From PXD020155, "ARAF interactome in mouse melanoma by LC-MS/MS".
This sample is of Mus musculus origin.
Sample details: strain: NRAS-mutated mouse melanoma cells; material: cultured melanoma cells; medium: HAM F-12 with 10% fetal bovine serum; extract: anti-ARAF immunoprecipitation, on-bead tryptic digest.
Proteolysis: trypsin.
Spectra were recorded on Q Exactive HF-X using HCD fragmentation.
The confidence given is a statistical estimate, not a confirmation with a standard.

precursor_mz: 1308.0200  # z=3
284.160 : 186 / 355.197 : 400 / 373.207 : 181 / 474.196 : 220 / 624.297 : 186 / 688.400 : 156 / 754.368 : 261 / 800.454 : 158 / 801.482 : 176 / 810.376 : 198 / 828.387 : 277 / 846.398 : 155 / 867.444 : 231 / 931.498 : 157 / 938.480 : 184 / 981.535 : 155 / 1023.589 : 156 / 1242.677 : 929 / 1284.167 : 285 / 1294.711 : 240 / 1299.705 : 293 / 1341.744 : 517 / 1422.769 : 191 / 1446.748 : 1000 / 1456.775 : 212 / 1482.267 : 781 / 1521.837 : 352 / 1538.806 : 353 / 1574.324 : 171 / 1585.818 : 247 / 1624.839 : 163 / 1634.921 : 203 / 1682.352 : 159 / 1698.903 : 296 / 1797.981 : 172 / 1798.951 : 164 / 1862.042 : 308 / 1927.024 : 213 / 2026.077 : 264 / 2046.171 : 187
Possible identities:
1) TVTAWDTAIAPLDGEELIVEVLEDVPLTMHNFVRK (99%)
Precursor mass error: +3.8 ppm
Explained intensity: 67%
Cleavages seen: 18 of 34
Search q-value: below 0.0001
Protein: Serine/threonine-protein kinase A-Raf (Araf, P04627)
Taxon: Mus musculus
Residues the ladder does not order: T1-A4, P11-D13, G14-I18, P26-T28, H30-K35
Fragment matches: y(6) (800.454); y(7) (931.498); y(10) (1242.677); y(11) (1341.744); y(12) (1456.775); y(13) (1585.818); y(14) (1698.903); y(15) (1797.981); y(16) (1927.024); y(17) (2026.077); y(22)²⁺ (1284.167); y(25)²⁺ (1446.748); y(26)²⁺ (1482.267); y(27)²⁺ (1538.806); y(28)²⁺ (1574.324); y(29)²⁺ (1624.839); y(30)²⁺ (1682.352); b(4) (373.207); b(8) (846.398); b(3)-H2O (284.160); b(4)-H2O (355.197); b(8)-H2O (828.387); internal TAWD (474.196)
Likely also present: GADNLVAINLIVQHIQDILNGGLSK/2 at m/z 1308.23, with y(7) (688.400); y(8) (801.482); b(10) (981.535); y(12) (1294.711); y(13) (1422.769); y(14) (1521.837); y(15) (1634.921); y(17) (1862.042); y(19) (2046.171)